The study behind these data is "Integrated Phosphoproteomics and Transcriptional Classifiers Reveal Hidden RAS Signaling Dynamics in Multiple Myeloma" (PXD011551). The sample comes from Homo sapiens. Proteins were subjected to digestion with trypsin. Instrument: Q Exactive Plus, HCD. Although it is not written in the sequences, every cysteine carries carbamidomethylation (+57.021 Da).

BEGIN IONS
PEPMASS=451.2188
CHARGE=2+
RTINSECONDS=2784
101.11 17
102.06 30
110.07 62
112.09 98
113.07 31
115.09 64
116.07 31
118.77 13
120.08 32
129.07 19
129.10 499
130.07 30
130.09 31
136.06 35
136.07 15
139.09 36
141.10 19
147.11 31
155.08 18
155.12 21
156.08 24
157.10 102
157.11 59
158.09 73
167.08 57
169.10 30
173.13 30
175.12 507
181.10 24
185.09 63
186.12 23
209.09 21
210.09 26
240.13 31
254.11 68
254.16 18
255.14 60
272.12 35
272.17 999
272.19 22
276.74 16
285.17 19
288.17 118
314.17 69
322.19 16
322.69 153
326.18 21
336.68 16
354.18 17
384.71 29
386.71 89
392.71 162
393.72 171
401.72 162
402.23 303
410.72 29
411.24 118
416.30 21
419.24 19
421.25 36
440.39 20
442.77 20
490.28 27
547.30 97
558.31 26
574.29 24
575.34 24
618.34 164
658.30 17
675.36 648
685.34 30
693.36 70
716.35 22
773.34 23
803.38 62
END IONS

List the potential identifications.
KGAGS(ph)VFR
Match confidence: 99%

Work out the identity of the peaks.
y7-H3PO4: 675.36
y1: 175.12
precursor-H3PO4++: 402.23
y6-H3PO4: 618.34
immonium R-NH3: 112.09
y5-H3PO4: 547.30
y1-NH3: 158.09
y1-H2O: 157.11
y3: 421.25
immonium F: 120.08
b3-NH3: 240.13
b2-NH3: 169.10
y4-H3PO4: 490.28
y7: 773.34
b2: 186.12
a1: 101.11
y2: 322.19

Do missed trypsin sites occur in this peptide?
Total missed: 1 (after K1).

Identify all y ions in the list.
y1, y2, y3 and y7.

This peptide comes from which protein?
Large ribosomal subunit protein uL2 (RPL8, P62917), residues 10 to 17.